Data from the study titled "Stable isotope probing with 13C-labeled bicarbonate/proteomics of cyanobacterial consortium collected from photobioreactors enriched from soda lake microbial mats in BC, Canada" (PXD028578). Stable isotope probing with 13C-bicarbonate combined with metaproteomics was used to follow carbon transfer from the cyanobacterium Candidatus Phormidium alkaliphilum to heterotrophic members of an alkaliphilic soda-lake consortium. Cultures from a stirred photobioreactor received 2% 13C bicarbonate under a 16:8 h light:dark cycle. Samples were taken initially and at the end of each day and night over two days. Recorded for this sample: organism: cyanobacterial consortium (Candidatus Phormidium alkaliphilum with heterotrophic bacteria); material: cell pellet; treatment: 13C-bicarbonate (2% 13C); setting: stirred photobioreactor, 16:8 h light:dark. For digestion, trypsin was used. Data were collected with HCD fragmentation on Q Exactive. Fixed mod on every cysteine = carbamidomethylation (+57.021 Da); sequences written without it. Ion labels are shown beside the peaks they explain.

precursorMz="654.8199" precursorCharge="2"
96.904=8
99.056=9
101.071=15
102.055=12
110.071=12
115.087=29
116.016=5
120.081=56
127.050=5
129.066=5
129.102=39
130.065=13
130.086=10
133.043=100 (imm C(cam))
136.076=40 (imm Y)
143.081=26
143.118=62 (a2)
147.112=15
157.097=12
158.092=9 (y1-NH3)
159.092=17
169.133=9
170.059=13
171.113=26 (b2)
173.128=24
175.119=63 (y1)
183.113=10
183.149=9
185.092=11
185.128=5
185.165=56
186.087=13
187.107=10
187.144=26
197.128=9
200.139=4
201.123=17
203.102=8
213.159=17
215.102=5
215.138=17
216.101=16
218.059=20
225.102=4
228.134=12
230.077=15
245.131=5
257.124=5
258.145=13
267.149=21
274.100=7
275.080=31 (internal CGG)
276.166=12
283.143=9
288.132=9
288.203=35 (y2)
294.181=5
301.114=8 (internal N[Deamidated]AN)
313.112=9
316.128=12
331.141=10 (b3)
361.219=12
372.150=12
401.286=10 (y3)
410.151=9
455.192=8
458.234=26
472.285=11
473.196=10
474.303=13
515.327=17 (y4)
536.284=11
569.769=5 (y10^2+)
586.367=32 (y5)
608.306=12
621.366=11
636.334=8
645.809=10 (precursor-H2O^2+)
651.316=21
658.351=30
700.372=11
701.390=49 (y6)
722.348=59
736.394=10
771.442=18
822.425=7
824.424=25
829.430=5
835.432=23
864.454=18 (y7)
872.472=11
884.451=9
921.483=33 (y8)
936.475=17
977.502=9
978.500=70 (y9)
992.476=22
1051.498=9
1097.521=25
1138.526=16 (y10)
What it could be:
1) GLCGGYN[Deamidated]ANIIR - 0.99
Precursor mass error: -3.0 ppm
Explained intensity: 35%
Neutral mass: 1307.625 Da